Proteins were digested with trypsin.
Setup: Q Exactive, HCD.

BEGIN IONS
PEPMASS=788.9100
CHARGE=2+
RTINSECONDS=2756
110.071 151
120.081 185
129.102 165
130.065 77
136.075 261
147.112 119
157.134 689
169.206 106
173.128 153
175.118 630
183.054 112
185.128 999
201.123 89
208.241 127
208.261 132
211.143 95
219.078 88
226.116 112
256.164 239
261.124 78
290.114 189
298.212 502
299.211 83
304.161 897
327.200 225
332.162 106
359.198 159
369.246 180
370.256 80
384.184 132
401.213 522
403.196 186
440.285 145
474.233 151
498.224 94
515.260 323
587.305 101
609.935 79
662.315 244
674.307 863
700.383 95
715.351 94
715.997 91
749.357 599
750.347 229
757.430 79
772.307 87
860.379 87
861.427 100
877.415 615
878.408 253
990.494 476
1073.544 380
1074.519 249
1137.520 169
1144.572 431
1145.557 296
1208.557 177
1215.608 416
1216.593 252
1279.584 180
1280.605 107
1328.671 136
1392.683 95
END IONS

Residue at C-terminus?
Residue: arginine (R).

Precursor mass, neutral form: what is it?
1575.805 Da, which is the difference m/z − 1.00728 multiplied by 2.

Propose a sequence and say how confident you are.
AIIAAM(ox)LQSFNPER (99%)

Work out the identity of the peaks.
120.081: immonium F, 157.134: a2, 175.118: y1, 185.128: b2, 219.078: int AM(ox), 256.164: int IAA, 261.124: int M(ox)L, 290.114: int AAM(ox), 298.212: b3, 304.161: y2, 332.162: int AM(ox)L, 369.246: b4, 384.184: y3-NH3, 401.213: y3, 440.285: b5, 498.224: y4-NH3, 515.260: y4, 662.315: y5, 749.357: y6, 860.379: y7-NH3, 877.415: y7, 990.494: y8, 1137.520: y9, 1144.572: y10-CH4SO, 1208.557: y10, 1215.608: y11-CH4SO, 1392.683: y12

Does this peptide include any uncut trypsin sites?
It has none.

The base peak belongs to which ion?
The ion b2 accounts for m/z 185.128: the first 2 residues (AI), charge 1+.

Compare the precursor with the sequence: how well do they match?
theoretical_mz=788.9112; error=-1.6 ppm.

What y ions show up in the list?
y1, y2, y3, y4, y5, y6, y7, y8, y9, y10 and y12.